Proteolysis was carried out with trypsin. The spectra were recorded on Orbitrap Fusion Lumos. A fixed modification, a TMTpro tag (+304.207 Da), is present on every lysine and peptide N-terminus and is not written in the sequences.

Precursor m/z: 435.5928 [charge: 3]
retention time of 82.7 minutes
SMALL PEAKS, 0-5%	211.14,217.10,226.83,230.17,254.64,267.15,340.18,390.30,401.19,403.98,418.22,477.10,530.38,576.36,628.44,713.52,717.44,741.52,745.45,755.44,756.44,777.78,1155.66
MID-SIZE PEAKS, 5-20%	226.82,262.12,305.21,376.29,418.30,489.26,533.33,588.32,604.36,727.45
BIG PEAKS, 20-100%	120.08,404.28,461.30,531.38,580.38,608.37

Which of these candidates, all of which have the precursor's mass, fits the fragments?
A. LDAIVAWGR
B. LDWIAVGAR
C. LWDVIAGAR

It is A, LDAIVAWGR. How many b and y ions does each candidate match? 7 for A, 2 for B and 1 for C.

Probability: 99%
Peak identities: 418.30 (b1), 604.36 (b3), 533.33 (b2), 588.32 (y5), 305.21 (cleaved tag), 489.26 (y4), 418.22 (y3), 717.44 (b4), 390.30 (a1), 401.19 (y3-NH3), 576.36 (a3)